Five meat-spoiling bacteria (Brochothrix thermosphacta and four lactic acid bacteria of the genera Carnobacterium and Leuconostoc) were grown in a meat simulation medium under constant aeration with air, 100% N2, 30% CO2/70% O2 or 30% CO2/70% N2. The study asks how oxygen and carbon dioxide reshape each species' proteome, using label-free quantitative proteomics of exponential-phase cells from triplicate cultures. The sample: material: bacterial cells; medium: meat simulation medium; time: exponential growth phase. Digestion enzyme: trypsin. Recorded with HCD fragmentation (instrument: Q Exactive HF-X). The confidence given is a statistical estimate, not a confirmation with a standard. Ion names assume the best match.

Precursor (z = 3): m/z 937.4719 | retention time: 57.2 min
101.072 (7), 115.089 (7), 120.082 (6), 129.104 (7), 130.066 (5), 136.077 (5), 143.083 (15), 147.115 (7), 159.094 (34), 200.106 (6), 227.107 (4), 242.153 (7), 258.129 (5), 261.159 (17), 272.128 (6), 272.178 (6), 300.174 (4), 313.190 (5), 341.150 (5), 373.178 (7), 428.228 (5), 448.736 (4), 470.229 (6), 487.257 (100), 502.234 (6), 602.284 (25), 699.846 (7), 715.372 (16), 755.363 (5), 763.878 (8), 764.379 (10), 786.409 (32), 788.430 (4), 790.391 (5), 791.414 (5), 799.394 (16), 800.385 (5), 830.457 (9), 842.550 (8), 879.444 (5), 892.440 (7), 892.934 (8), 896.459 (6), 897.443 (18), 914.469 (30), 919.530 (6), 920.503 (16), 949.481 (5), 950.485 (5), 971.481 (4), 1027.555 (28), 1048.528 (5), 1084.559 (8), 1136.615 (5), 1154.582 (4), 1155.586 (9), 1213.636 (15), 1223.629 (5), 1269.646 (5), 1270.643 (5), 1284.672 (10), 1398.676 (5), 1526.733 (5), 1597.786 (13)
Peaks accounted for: y4 at 487.257, imm. W at 159.094, y7 at 786.409, y8 at 914.469, y9 at 1027.555, y5 at 602.284, y8-NH3 at 897.443, y2 at 261.159, b15^2+ at 799.394, y6 at 715.372, b2 at 143.083, y10 at 1213.636, b15 at 1597.786, y11 at 1284.672, b14^2+ isotope at 764.379, b11 at 1155.586, b16^2+ isotope at 892.934, b10 at 1084.559, b14^2+ at 763.878, a2 at 115.089, imm. Q at 101.072, y1-H2O at 129.104, b13^2+ at 699.846, b16^2+ at 892.440, int(LQ) at 242.153, b4 at 373.178, y1 at 147.115, b3 at 272.128, int(QA) at 200.106, int(WL-CO) at 272.178, y8-H2O at 896.459, y4-NH3 at 470.229, imm. F at 120.082, b5-H2O at 502.234, int(AW) at 258.129, b12 isotope at 1270.643, b15-H2O^2+ at 790.391, b13 at 1398.676, b14-NH3^2+ at 755.363, b14 at 1526.733, int(LQA) at 313.190, int(PEN) at 341.150, b19^2+ at 1048.528, b12 at 1269.646, int(WL) at 300.174, y8-H2O^2+ at 448.736, b9 at 971.481, int(PE) at 227.107
Proposed peptide: AAETFQSVHIANEQAWLQAIDPENK - very strong
Calculated mass: 2809.3671 Da
Bonds covered: 18 of 24
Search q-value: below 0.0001
Organism: Leuconostoc gelidum
Precursor neutral mass: 2809.394 Da
Residues the ladder does not order: F5-H9, P22-E23